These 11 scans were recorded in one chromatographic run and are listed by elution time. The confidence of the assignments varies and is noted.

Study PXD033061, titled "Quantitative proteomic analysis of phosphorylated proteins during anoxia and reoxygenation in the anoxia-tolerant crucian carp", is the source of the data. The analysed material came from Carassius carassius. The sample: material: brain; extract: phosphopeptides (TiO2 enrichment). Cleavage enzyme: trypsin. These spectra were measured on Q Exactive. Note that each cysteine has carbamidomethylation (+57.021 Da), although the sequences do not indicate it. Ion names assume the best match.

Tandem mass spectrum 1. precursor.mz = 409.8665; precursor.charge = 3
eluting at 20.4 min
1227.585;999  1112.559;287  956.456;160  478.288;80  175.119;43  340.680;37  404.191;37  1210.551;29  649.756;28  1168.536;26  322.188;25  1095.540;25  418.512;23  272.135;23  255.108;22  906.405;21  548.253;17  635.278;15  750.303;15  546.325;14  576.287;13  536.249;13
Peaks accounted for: y1 = 175.119, y2 = 322.188, y3 = 478.288, y5^2 = 340.680, y7 = 956.456, y8 = 1112.559, b2 = 272.135, b5 = 635.278, b6 = 750.303, b7 = 906.405, y4-17 = 576.287, y8-17 = 1095.540, b2-17 = 255.108, precursor-17^3 = 404.191, precursor = 1227.585
Peptide: DRFESDRFR (confidence 99%)
Molecular formula: C52H78N18O17 | Bond coverage: 7 of 8 | Protein: Eukaryotic translation initiation factor 4B (LOC113050349, A0A6P6KD15) | Residues: 230-238

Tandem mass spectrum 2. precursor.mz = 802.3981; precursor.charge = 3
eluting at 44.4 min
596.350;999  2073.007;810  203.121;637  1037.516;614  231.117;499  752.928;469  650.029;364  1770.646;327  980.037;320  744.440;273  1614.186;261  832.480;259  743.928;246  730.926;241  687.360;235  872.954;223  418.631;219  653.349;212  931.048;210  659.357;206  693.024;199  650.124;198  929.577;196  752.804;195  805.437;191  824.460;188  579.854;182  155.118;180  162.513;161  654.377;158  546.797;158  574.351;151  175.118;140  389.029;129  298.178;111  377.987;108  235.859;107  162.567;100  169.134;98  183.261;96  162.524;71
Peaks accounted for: y1 = 175.118, y5 = 596.350, y7 = 832.480, y14^2 = 805.437, y18^2 = 1037.516, b2 = 231.117, y11-18^2 = 653.349, a2 = 203.121, internal TPV = 298.178
Peptide: VMTPVTS(+79.97)GKTS(+79.97)PVKHVPQPVR (confidence 40%); or VMTPVT(+79.97)SGKTS(+79.97)PVKHVPQPVR (confidence 20%); or VMTPVTS(+79.97)GKT(+79.97)SPVKHVPQPVR (confidence 10%); or VMTPVT(+79.97)SGKT(+79.97)SPVKHVPQPVR (confidence 5%)
The fragments leave the site open.

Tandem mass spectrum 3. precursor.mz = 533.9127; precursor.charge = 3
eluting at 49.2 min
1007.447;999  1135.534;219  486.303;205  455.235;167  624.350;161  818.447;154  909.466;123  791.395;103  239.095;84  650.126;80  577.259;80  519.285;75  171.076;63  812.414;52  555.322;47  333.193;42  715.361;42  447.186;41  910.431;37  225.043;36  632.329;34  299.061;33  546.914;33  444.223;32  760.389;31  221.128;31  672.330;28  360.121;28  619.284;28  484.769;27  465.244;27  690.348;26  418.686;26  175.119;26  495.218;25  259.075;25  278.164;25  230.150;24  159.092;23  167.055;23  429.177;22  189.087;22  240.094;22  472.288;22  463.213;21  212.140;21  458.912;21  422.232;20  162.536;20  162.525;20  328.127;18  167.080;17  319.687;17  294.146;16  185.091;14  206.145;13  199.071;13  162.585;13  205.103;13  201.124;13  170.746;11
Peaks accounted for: y1 = 175.119, y4 = 486.303, y8 = 1007.447, y9 = 1135.534, b6 = 690.348, y5-98 = 555.322, y5-98^2 = 278.164, y6-98 = 715.361, y7-98 = 812.414, y8-98 = 909.466, y8-98^2 = 455.235, y8-18^2 = 495.218, y9-98^2 = 519.285, b2-18 = 199.071, b4-18 = 447.186, b6-18 = 672.330, a2 = 189.087, internal TK-18 = 212.140, internal TK = 230.150
Peptide: ESFTKPPCS(+79.97)PTLR (confidence 99%)
Molecular formula: C66H107N18O24PS | Bond coverage: 5 of 12 | Protein: Protein phosphatase 1 regulatory subunit 3E (LOC113061797, A0A6P6LRA4) | Residues: 70-82

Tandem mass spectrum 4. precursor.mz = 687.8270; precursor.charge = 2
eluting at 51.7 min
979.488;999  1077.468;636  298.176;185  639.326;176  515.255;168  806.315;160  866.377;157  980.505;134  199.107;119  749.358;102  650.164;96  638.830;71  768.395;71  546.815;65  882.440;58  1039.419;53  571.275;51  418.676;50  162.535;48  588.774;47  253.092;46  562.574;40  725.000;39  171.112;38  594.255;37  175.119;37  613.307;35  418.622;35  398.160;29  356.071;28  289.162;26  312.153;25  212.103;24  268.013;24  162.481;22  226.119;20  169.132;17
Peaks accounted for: y1 = 175.119, y3 = 289.162, y5 = 515.255, y8 = 866.377, y10 = 1077.468, y11^2 = 588.774, b2 = 199.107, b3 = 298.176, y8-98 = 768.395, y9-98 = 882.440, y10-98 = 979.488, a2 = 171.112, precursor-98^2 = 638.830, internal PN = 212.103
Peptide: TPVPNAIS(+79.97)PEGGR (confidence 98%)
Molecular formula: C55H92N17O22P | Bond coverage: 6 of 12

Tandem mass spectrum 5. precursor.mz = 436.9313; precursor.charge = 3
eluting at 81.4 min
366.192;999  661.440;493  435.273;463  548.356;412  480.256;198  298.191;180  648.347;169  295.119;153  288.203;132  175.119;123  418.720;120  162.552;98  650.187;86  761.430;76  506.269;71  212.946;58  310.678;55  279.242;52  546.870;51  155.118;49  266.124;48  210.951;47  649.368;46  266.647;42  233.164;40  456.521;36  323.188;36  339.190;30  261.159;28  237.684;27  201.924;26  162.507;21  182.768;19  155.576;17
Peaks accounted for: y1 = 175.119, y2 = 288.203, y3 = 435.273, y4 = 548.356, y5 = 661.440, b4 = 480.256, b6 = 648.347, b7 = 761.430, internal LF-28 = 233.164, internal LF = 261.159, internal HQ = 266.124
Peptide: LTHQPALLFLR (confidence 99%)
Molecular formula: C62H101N17O14 | Bond coverage: 6 of 10 | Protein: Sorting nexin-24-like isoform X1 (LOC113054154, A0A6P6KSM4) | Residues: 130-140

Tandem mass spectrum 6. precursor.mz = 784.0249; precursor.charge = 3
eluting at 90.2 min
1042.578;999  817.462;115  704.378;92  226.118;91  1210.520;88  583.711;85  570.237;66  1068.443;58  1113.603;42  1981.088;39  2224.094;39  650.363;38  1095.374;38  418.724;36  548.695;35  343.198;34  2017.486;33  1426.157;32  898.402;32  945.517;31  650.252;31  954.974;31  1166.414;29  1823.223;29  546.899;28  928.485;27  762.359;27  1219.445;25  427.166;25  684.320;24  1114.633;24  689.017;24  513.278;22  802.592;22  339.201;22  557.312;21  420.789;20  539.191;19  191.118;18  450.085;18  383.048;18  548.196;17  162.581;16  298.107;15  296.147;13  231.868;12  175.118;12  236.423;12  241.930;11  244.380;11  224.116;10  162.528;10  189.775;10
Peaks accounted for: y6 = 704.378, y7 = 817.462, y8 = 945.517, y9 = 1042.578, y10 = 1113.603, y10^2 = 557.312, b9 = 1095.374, b9^2 = 548.196, b10 = 1166.414, b10^2 = 583.711, y8-17 = 928.485, y9-17^2 = 513.278, b4-98 = 427.166, b9-18^2 = 539.191, b10-98 = 1068.443, b11-18 = 1219.445, b11-98^2 = 570.237, b12-98 = 1210.520, internal PQ = 226.118, internal PQL = 339.201, internal QLT = 343.198, internal PQLTED = 684.320
Peptide: GHYS(+79.97)PQETDAAAPQLTEDLVK (confidence 80%); or GHYSPQET(+79.97)DAAAPQLTEDLVK (confidence 5%)
The fragments leave the site open.

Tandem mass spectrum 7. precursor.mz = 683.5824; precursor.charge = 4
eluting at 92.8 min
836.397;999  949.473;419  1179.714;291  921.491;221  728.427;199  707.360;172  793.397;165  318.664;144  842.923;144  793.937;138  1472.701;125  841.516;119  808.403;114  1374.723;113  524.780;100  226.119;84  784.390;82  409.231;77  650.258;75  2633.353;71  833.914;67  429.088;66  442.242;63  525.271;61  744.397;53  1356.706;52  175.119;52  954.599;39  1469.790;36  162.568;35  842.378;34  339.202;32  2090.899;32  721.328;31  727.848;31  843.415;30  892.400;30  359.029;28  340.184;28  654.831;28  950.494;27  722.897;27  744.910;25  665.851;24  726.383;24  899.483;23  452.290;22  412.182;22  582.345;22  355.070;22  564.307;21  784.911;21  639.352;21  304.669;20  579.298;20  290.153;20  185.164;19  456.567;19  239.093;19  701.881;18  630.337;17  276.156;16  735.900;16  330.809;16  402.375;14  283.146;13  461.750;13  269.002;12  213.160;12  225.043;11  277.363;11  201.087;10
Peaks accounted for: y1 = 175.119, y3 = 409.231, y12^2 = 721.328, y14^2 = 842.378, b4 = 442.242, b5 = 579.298, b5^2 = 290.153, b6^2 = 318.664, b7 = 707.360, b8 = 836.397, b9 = 949.473, b10^2 = 524.780, y13-98 = 1472.701, y14-98^2 = 793.397, y15-98^2 = 842.923, y16-98^2 = 899.483, b14-17^2 = 744.397, a8 = 808.403, a9 = 921.491, internal IV-28 = 185.164, internal AE = 201.087, internal IV = 213.160
Peptide: ARVDHGAEIVIETLRLS(+79.97)GGTS(+79.97)PHR (confidence 35%); or ARVDHGAEIVIET(+79.97)LRLSGGTS(+79.97)PHR (confidence 25%); or ARVDHGAEIVIETLRLSGGT(+79.97)S(+79.97)PHR (confidence 20%)
The fragments leave the site open.

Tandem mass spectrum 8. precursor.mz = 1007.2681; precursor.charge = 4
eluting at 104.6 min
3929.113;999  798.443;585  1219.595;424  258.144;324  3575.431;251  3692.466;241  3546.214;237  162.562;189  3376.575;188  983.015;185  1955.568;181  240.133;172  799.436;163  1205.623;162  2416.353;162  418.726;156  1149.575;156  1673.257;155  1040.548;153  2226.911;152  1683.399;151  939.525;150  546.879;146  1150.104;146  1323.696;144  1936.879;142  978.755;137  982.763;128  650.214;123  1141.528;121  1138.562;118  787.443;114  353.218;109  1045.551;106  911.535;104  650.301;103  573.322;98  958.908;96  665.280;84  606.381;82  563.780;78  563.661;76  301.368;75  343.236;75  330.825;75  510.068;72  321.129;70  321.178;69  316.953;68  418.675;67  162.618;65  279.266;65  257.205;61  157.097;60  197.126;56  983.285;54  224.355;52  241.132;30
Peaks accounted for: y5 = 573.322, y7 = 798.443, y18^2 = 983.015, y23^2 = 1205.623, y37^3 = 1323.696, b2 = 157.097, b3 = 258.144, b7 = 787.443, y3-18 = 343.236, b3-18 = 240.133, b4-18 = 353.218, precursor-98^4 = 982.763
Peptide: GVTIPYRPKPSGS(+79.97)PVIFAGGQAYAVQGQHAIPQPDLTK (confidence 45%); or GVTIPYRPKPS(+79.97)GSPVIFAGGQAYAVQGQHAIPQPDLTK (confidence 10%)
The fragments leave the site open.

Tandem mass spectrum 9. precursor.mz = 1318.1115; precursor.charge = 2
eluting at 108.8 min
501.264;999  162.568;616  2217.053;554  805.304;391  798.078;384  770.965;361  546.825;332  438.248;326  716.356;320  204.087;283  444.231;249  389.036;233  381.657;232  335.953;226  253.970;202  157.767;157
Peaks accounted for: y4 = 501.264, y6 = 716.356
Peptide: LPSPSQDGQAEVSETIS(+79.97)LSQPQEK (confidence 35%); or LPSPSQDGQAEVSET(+79.97)ISLSQPQEK (confidence 10%); or LPSPSQDGQAEVS(+79.97)ETISLSQPQEK (confidence 5%); or LPS(+79.97)PSQDGQAEVSETISLSQPQEK (confidence 5%)
The fragments leave the site open.

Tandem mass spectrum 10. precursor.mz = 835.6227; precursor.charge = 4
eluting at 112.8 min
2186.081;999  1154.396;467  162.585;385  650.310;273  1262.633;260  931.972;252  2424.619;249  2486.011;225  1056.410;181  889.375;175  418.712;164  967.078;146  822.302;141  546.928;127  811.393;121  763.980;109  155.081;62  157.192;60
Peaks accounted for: y6 = 811.393, y11 = 1262.633, y17^2 = 931.972, y20 = 2186.081, b9 = 1154.396, b9-98 = 1056.410, internal GP = 155.081
Peptide: GGWHS(+79.97)QEEYPPEAGFLPDGPPLSEHELQR (confidence 55%); or GGWHSQEEY(+79.97)PPEAGFLPDGPPLSEHELQR (confidence 5%)
The fragments leave the site open.

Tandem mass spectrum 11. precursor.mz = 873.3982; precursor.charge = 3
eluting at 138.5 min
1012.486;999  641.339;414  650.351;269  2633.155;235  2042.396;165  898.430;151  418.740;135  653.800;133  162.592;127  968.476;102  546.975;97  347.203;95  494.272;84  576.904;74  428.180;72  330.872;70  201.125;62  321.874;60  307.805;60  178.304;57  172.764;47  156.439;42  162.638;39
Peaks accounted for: y3 = 347.203, y4 = 494.272, y5 = 641.339, y7 = 898.430, y8 = 1012.486, b2 = 201.125, b8 = 968.476
Peptide: LSYDKVDFSS(+79.97)AEAINQEFFATR (confidence 45%); or LSYDKVDFS(+79.97)SAEAINQEFFATR (confidence 40%)
The fragments leave the site open.